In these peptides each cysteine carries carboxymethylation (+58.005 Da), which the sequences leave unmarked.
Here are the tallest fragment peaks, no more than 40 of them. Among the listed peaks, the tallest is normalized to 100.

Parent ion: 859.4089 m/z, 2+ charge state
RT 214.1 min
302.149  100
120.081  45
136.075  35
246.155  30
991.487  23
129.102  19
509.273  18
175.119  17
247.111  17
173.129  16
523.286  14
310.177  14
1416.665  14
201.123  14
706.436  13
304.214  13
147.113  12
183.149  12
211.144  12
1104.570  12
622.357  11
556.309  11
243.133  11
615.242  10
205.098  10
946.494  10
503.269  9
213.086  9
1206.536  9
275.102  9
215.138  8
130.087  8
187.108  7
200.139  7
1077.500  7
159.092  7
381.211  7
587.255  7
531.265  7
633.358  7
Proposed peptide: CILTWHHQEPLPW (more likely than not, 70%)
Fragment matches: 205.10 -> y1 | 302.15 -> y2 | 275.10 -> b2 | 1077.50 -> b8 | 1206.54 -> b9 | 1416.67 -> b11 | 247.11 -> a2 | 159.09 -> imm W

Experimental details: Organisms in this study: Callithrix jacchus and Mus musculus. Postsynaptic density purified by differential and sucrose gradient centrifugation; reduction, carboxymethylation, desalting, trypsin digestion; nano-LC C18 250 min gradient on Q Exactive HF-X, positive mode, top-10 data-dependent acquisition, label-free quantification. Sample conditions: health: normal; time: adult; extract: postsynaptic density fraction. Peptides were produced with trypsin as the protease. Run on Q Exactive HF-X, fragmented with HCD.